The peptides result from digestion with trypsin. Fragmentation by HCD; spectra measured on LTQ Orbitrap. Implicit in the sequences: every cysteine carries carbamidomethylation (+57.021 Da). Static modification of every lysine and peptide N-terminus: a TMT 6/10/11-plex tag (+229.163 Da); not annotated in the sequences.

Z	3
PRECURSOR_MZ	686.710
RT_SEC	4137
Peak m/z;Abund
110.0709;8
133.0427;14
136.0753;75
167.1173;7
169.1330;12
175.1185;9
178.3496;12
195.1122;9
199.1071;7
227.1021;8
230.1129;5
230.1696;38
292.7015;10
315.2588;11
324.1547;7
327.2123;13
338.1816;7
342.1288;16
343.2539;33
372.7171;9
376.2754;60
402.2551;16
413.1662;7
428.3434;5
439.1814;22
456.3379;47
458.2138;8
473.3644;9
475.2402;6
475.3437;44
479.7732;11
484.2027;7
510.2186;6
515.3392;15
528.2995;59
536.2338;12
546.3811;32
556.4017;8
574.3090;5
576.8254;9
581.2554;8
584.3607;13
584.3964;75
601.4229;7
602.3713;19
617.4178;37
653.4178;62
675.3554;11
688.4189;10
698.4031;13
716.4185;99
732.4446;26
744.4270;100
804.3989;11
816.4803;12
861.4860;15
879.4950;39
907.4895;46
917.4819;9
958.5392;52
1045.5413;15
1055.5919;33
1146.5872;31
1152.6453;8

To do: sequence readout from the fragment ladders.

In neutral form, the 3+ precursor at m/z 686.710 has a mass of 2057.108 Da.

The y series goes from the C-terminus, and its starting value is water plus a proton (19.018):
y1 175.1185: +156.1007 = R
y2 338.1816: +163.0631 = Y
y3 475.2402: +137.0586 = H
y4 574.3090: +99.0688 = V
y5 675.3554: +101.0464 = T
y6 804.3989: +129.0435 = E
y7 917.4819: +113.0830 = L/I
y ion 1045.5413: +128.0594 = a gap, perhaps Q, or A + G
y ion 1146.5872: +101.0459 = T
Last y ion to whole peptide (MH+): 911.53 = residues left unassigned

Reading the b ions from the N-terminus, with a proton (1.007) as the start:
b2 402.2551: +401.2478 = a gap, perhaps A + T, after taking off the terminal +229.16
b3 515.3392: +113.0841 = L/I
b4 602.3713: +87.0321 = S
b5 716.4185: +114.0472 = N

b 716.4185 plus y 1146.5872 differs from the neutral mass plus two protons by 196.12 = a gap, perhaps P + V

These steps get as far as <gap 401.2478>LSN<gap 196.12>T<gap 128.0594>LETVHYR, leaving the gaps open. L = Leu or Ile.

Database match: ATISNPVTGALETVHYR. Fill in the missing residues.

The gap of 401.2478 is (tmt)-AT, calculated 401.248.
The gap of 196.12 is PV, calculated 196.121.
The gap of 128.0594 is GA, calculated 128.059.
Calculated mass 2057.111 Da; observed 2057.108 Da.

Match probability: 99%
Explained peaks:
716.4185,b5+
136.0753,immonium Y
230.1696,tag ion
1146.5872,y10+
602.3713,b4+
402.2551,b2+
515.3392,b3+
1045.5413,y9+
584.3607,b4-H2O+
698.4031,b5-H2O+
675.3554,y5+
804.3989,y6+
688.4189,a5+
175.1185,y1+
917.4819,y7+
458.2138,y3-NH3+
110.0709,immonium H
338.1816,y2+
475.2402,y3+
574.3090,y4+
230.1129,int TGA
Looks chimeric with: LLQCYPPPEDAAVK, charge 3, m/z 687.04; its peaks: y1+ 376.2754, b2+ 456.3379, y2+ 475.3437, y3+ 546.3811, b3+ 584.3964, y4+ 617.4178, y5+ 732.4446, b4+ 744.4270, y6+ 861.4860, b5+ 907.4895, y7+ 958.5392, y8+ 1055.5919, y9+ 1152.6453